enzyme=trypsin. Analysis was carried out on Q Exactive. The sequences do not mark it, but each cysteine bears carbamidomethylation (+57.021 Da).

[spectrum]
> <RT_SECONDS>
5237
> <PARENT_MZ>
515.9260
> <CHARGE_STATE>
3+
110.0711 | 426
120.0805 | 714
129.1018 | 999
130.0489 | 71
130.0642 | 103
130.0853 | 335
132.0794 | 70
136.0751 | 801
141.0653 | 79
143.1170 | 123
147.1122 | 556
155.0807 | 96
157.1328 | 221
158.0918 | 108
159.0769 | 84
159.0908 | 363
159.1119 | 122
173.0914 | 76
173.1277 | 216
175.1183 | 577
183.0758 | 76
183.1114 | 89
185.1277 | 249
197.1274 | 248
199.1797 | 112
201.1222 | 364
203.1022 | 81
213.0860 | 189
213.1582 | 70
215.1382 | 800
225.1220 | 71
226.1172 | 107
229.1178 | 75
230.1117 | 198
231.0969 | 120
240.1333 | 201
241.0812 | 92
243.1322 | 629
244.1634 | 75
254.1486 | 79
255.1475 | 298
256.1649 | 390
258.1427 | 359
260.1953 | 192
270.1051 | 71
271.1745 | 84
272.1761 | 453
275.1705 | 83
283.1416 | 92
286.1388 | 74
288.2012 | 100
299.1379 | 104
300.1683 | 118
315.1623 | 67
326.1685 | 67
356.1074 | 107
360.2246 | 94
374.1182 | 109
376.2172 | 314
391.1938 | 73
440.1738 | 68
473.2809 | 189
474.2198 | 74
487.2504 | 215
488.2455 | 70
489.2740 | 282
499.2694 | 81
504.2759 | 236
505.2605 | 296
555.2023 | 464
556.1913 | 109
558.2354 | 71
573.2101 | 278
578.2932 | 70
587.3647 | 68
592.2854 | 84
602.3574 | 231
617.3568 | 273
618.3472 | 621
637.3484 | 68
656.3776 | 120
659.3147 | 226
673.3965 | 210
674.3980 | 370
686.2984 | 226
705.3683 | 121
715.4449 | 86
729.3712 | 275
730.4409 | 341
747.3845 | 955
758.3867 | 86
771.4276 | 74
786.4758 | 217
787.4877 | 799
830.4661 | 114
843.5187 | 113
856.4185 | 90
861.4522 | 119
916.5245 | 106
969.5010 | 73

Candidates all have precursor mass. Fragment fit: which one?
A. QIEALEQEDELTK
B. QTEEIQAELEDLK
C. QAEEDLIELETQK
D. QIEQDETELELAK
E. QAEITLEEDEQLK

C, QAEEDLIELETQK. Matched b and y ions by option: 1 for A, 5 for B, 8 for C, 1 for D and 2 for E.

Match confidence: confident, 99%
Ion assignments: 129.1018 y1-H2O | 130.0853 y1-NH3 | 147.1122 y1 | 183.0758 b2-NH3 | 258.1427 y2-NH3 | 275.1705 y2 | 356.1074 internal EED-H2O | 374.1182 internal EED | 376.2172 y3 | 440.1738 b4-H2O | 487.2504 y4-H2O | 505.2605 y4 | 555.2023 b5-H2O | 556.1913 b5-NH3 | 573.2101 b5 | 618.3472 y5 | 686.2984 b6 | 729.3712 y6-H2O | 747.3845 y6